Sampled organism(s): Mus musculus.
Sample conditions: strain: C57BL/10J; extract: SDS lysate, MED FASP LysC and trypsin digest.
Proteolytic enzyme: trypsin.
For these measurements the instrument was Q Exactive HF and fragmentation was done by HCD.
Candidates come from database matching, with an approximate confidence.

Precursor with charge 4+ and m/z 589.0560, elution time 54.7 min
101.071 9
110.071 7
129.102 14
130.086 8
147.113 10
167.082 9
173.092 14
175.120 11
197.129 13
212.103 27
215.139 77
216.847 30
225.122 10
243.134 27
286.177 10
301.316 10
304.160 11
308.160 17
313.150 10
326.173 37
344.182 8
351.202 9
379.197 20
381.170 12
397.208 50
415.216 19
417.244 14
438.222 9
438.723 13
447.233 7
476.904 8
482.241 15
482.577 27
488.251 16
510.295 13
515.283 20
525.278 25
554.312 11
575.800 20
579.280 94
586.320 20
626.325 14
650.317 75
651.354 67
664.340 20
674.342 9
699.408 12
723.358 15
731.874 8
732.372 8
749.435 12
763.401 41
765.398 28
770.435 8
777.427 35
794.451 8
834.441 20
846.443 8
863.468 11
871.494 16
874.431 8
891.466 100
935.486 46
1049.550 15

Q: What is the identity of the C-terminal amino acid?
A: R = arginine.

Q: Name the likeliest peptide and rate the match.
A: STARFTLNPNTTGVQNPHIER (0.99)

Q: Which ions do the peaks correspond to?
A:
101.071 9 Imm-Q
110.071 7 Imm-H
129.102 14 unassigned
130.086 8 unassigned
147.113 10 unassigned
167.082 9 unassigned
173.092 14 unassigned
175.120 11 y1
197.129 13 unassigned
212.103 27 unassigned
215.139 77 unassigned
216.847 30 unassigned
225.122 10 unassigned
243.134 27 unassigned
286.177 10 unassigned
301.316 10 unassigned
304.160 11 y2
308.160 17 unassigned
313.150 10 internal-PNT
326.173 37 unassigned
344.182 8 unassigned
351.202 9 unassigned
379.197 20 unassigned
381.170 12 unassigned
397.208 50 unassigned
415.216 19 unassigned
417.244 14 y3
438.222 9 y7-H2O(2+)
438.723 13 y7-NH3(2+)
447.233 7 y7(2+)
476.904 8 unassigned
482.241 15 unassigned
482.577 27 unassigned
488.251 16 y13(3+)
510.295 13 unassigned
515.283 20 unassigned
525.278 25 y9(2+)
554.312 11 unassigned
575.800 20 y10(2+)
579.280 94 unassigned
586.320 20 unassigned
626.325 14 y11(2+)
650.317 75 unassigned
651.354 67 y5
664.340 20 b6
674.342 9 y12-H2O(2+)
699.408 12 unassigned
723.358 15 y13-NH3(2+)
731.874 8 y13(2+)
732.372 8 y13(2+)+i
749.435 12 a7
763.401 41 unassigned
765.398 28 y6
770.435 8 unassigned
777.427 35 b7
794.451 8 unassigned
834.441 20 unassigned
846.443 8 unassigned
863.468 11 a8
871.494 16 unassigned
874.431 8 b8-NH3
891.466 100 b8
935.486 46 unassigned
1049.550 15 y9
Looks chimeric with: EITALAPSTM(+15.99)K (2+, m/z 589.31): 147.113 y1, 243.134 b2, 344.182 b3, 415.216 b4, 579.280 y5, 650.317 y6, 763.401 y7, 834.441 y8, 935.486 y9